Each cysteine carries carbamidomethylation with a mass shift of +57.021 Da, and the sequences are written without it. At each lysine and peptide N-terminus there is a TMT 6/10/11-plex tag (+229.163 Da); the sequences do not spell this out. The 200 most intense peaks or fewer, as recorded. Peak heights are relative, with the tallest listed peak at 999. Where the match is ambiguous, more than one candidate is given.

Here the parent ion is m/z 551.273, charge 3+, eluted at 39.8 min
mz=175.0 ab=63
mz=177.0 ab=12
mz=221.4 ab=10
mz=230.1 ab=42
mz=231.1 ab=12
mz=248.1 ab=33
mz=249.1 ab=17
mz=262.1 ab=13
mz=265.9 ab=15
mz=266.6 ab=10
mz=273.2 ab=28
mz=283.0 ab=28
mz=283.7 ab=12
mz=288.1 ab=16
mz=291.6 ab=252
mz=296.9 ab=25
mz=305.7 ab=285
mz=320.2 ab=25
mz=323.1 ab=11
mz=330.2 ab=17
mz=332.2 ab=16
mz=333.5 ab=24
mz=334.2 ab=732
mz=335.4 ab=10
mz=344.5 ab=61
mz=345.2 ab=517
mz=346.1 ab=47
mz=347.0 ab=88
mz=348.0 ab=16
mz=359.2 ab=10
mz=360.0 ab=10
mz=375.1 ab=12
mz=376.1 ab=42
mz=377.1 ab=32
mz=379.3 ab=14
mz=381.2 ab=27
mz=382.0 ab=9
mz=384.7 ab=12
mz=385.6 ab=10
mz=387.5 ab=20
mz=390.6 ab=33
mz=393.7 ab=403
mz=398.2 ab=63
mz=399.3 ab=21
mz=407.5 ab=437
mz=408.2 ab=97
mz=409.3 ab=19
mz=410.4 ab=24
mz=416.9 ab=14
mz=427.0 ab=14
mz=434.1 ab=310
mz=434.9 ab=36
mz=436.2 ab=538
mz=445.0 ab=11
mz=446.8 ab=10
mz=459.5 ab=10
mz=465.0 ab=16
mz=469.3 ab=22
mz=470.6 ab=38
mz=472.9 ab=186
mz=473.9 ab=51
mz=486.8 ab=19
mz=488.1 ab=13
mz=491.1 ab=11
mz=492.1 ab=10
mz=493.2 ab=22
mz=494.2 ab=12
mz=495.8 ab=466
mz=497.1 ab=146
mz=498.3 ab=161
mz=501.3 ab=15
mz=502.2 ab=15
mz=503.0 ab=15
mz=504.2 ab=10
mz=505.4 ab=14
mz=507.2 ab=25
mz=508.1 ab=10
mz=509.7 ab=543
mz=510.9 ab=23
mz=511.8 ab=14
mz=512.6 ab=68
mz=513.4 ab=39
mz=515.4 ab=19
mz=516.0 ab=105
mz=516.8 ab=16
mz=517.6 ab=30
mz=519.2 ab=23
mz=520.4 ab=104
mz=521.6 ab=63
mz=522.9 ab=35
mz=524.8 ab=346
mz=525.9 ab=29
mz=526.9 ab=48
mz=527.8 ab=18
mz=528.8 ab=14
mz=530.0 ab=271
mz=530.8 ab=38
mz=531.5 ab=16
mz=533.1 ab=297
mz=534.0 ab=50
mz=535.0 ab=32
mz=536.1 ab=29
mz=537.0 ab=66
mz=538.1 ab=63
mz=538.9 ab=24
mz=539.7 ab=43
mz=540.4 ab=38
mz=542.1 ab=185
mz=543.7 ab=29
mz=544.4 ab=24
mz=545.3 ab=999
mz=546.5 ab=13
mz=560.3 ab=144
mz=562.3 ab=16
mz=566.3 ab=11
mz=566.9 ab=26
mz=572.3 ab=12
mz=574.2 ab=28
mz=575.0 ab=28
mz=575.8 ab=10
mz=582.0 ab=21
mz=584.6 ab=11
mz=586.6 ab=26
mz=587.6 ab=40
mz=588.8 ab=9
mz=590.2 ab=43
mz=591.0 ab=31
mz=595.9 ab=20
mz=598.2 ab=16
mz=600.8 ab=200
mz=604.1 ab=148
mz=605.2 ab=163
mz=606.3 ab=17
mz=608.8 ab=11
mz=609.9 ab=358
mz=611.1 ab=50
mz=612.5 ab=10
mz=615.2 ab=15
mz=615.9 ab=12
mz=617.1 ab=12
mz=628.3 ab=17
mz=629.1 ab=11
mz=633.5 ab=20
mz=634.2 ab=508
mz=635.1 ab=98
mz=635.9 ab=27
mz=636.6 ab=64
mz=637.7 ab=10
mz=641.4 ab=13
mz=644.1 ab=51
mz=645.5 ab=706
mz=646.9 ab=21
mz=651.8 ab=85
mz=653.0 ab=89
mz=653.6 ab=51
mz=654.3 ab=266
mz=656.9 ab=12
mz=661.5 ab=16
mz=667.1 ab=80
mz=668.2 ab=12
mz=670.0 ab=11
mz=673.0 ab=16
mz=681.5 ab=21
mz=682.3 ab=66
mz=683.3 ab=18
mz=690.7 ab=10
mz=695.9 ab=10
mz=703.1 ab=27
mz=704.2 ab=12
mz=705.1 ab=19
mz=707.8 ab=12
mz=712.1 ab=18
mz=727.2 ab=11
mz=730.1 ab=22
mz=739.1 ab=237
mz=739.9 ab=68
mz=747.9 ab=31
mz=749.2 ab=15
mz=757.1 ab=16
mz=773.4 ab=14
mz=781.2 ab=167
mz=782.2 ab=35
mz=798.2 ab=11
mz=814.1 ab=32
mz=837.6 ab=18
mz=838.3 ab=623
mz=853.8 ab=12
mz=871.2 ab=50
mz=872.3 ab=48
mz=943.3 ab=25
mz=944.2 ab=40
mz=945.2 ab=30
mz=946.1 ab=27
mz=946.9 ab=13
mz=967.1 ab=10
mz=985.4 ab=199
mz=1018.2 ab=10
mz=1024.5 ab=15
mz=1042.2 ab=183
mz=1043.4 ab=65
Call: DQHGFGFTVSGDR, near certain, 99%
PTMs: only the fixed ones | Molecular formula: C69[13C]4H107N20[15N]O23 | Protein match: Rho guanine nucleotide exchange factor 11 (Arhgef11, Q68FM7) | Position in protein: 53-65
Peak labels:
175.0: y1
305.7: b3 2+
334.2: b4 2+
345.2: b1
347.0: y3
393.7: y11 3+
407.5: b5 2+
434.1: y4
434.9: y4 M+1
436.2: b6 2+
472.9: b2
473.9: b2 M+1
509.7: b7 2+
533.1: y5
534.0: y5 M+1
545.3: precursor-H2O 3+
560.3: b8 2+
600.8: b9-H2O 2+
609.9: b9 2+
634.2: y6
635.1: y6 M+1
654.3: y12 2+
667.1: b4
668.2: b4 M+1
739.1: b12 2+
781.2: y7
782.2: y7 M+1
838.3: y8
871.2: b6
985.4: y9
1042.2: y10
1043.4: y10 M+1

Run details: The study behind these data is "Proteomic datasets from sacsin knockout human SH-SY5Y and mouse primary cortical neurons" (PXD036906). organism=Mus musculus. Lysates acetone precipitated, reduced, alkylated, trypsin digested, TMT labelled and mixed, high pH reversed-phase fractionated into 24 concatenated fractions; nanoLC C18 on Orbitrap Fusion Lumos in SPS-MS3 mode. Proteolysis was carried out with trypsin. Fragmented using CID. The fragment scans are low resolution (about ±0.5 m/z).